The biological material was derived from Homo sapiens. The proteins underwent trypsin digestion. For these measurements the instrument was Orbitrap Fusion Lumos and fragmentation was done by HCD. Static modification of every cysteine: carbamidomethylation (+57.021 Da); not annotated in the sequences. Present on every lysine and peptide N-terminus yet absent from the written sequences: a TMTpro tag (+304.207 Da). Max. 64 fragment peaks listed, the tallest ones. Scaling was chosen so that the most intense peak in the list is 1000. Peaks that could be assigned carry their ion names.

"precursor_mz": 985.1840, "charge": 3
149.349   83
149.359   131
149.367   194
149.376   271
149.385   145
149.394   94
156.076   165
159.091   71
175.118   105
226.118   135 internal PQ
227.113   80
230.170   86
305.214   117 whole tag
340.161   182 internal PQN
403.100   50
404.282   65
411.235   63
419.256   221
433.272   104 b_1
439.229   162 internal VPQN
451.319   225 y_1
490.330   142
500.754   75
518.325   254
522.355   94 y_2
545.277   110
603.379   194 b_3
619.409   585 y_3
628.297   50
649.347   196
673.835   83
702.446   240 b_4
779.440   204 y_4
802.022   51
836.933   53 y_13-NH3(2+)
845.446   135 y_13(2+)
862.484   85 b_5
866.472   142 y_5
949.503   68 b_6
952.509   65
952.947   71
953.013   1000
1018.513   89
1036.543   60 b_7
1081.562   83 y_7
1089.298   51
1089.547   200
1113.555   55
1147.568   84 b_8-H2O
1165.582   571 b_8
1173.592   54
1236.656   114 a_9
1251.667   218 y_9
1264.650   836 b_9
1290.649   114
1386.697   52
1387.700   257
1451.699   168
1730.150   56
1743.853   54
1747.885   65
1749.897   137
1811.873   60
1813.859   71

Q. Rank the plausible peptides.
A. QGLVCSSEVPQNVGLQSSCPAK [99%]

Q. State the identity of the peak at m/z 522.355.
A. m/z 522.355 corresponds to y_2, i.e. the last 2 residues (AK), charge 1+.

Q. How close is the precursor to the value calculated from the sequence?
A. Theoretical m/z = 985.1838, thus error = +0.3 ppm.